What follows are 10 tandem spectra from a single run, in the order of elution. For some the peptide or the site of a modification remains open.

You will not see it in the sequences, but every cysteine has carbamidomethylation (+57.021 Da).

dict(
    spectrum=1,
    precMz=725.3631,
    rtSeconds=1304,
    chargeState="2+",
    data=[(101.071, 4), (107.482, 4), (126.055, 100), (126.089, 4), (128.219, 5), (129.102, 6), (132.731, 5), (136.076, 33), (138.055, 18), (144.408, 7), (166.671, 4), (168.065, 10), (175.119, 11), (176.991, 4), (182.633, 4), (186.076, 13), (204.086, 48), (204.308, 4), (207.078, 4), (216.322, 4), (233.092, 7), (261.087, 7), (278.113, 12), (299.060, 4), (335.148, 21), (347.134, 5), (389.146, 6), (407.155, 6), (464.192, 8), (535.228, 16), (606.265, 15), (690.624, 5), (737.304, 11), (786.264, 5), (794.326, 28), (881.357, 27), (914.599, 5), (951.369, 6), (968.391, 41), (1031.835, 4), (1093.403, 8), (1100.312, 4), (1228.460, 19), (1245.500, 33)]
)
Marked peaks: none
Best match: not identified

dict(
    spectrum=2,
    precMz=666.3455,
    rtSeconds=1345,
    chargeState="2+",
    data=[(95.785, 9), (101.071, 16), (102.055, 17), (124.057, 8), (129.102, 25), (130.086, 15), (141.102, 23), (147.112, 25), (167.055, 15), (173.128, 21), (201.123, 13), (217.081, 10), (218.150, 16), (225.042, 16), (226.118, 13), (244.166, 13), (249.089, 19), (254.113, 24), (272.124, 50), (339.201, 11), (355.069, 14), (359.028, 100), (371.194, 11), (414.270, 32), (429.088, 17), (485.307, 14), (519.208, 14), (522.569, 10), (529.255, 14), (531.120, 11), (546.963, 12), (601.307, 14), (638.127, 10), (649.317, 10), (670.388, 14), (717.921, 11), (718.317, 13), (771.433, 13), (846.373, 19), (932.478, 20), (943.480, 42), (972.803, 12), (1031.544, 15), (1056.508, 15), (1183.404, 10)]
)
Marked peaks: none
Best match: unassigned

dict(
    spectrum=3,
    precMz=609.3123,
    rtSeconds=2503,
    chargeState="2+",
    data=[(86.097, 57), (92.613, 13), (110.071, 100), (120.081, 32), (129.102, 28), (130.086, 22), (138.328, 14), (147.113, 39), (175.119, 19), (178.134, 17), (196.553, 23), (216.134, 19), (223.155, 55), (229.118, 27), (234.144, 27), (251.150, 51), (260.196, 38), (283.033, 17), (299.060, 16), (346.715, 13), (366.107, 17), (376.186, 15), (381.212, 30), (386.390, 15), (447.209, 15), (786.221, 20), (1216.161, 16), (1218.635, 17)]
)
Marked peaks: none
Best match: no confident match

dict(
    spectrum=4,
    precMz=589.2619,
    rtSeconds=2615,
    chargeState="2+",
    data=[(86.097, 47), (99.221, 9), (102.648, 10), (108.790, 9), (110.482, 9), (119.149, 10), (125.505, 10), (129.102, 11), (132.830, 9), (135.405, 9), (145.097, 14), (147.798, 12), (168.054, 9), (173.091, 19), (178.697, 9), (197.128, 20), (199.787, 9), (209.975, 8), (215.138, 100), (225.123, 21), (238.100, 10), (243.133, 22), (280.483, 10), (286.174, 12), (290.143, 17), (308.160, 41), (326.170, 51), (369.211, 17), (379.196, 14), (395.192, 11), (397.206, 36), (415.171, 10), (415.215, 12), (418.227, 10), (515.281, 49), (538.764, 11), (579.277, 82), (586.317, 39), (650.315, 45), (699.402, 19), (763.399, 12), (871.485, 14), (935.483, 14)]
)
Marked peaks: none
Best match: unassigned
Seems to contain ions of: EITALAPSTM(+15.99)K, 2+, precursor 589.31. Ions: b2 243.133, b4 415.215, y5 579.277, y6 650.315, y7 763.399, y9 935.483

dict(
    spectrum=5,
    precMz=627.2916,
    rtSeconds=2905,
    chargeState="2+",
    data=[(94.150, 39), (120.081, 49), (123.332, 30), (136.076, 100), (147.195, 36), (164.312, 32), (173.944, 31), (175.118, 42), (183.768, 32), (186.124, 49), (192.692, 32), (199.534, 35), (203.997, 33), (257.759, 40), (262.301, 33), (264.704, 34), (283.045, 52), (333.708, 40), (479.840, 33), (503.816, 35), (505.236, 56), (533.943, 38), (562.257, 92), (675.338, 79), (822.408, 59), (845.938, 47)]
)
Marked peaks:
175.118: y1 +R
505.236: y5
562.257: y6 +G
675.338: y7 +I
822.408: y8 +F
120.081: immonium F
Best match: DTNTFIGDSAGR (90%)
Backbone bonds with an ion: 5 of 11
From protein: Ribonuclease-like (LOC115568461, A0A671XXQ4)

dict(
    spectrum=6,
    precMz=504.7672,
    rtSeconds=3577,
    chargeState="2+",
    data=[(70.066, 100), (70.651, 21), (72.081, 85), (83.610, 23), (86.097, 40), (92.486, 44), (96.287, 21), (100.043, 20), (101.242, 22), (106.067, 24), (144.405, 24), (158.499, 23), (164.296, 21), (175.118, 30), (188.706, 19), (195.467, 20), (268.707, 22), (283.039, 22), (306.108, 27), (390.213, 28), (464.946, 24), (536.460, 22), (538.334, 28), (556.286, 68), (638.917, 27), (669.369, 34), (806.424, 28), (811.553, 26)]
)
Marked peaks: none
Best match: unidentified

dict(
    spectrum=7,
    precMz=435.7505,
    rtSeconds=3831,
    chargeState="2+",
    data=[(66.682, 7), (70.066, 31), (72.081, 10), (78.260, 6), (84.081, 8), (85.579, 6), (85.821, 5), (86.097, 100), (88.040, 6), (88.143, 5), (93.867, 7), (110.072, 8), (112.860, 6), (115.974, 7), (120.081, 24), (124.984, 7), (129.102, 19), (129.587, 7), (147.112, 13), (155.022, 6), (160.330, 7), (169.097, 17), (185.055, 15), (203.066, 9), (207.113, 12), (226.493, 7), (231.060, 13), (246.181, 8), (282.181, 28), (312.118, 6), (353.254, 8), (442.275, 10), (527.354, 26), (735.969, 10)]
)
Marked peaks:
147.112: y1 +K
246.181: y2 +V
527.354: y5 +PAL
231.060: b2 +DD
129.102: y1-H2O
88.040: a1
203.066: a2
169.097: int(PA)
282.181: int(IPA)
70.066: immonium P
72.081: immonium V
84.081: immonium K-NH3
86.097: immonium L/I
Best match: DDIPALVK (70%)

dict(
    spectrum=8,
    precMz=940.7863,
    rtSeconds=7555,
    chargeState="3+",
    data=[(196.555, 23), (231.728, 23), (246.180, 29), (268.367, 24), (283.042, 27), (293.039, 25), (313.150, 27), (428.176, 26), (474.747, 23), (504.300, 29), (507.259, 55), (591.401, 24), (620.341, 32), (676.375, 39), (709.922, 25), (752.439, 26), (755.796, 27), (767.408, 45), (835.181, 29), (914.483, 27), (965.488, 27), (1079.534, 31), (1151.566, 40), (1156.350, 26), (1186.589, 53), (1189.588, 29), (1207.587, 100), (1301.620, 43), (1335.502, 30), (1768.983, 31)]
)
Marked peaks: none
Best match: none found

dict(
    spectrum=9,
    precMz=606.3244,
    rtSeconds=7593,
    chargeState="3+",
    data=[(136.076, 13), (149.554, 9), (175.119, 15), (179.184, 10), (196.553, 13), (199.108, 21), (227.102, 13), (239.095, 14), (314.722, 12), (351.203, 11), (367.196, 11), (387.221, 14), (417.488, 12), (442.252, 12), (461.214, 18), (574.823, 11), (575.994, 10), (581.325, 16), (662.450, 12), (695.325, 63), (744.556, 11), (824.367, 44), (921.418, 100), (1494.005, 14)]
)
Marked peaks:
175.119: y1 +R
695.325: y5
824.367: y6 +E
921.418: y7 +P
461.214: y7++
581.325: b6-H2O
199.108: int(PE-CO)
227.102: int(PE)
387.221: int(TTIA)
136.076: immonium Y
Best match: LPSVTTIAIPEGYNWR (90%)
Backbone bonds with an ion: 4 of 15
From protein: Alanine--glyoxylate aminotransferase (AGXT, A0A671UVS9)

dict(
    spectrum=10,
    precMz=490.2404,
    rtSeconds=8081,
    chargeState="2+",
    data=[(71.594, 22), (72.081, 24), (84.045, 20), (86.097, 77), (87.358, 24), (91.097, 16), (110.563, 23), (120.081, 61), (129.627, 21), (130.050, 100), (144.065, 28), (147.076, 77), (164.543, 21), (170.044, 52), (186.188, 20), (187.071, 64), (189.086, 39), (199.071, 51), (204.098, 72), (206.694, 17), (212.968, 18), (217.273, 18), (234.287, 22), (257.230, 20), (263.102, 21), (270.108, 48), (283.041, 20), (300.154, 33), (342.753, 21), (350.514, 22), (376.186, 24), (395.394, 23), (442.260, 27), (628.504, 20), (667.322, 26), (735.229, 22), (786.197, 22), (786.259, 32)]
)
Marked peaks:
147.076: y1 +Q
204.098: y2 +G
130.050: y1-NH3
187.071: y2-NH3
300.154: y3-NH3
199.071: b2-H2O
270.108: b3-H2O
189.086: a2
263.102: int(DF)
376.186: int(LDF)
84.045: immonium Q-NH3
86.097: immonium L/I
120.081: immonium F
Best match: DTALDFLGQ (60%)

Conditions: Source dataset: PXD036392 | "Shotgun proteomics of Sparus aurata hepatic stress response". organism=Sparus aurata. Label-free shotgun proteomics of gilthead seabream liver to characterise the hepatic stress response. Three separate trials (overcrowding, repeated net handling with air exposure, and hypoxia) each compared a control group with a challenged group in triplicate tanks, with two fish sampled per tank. The sample: material: liver; trial: net handling; time: 45 days. The protein sample was treated with trypsin for digestion. Data were collected on Q Exactive.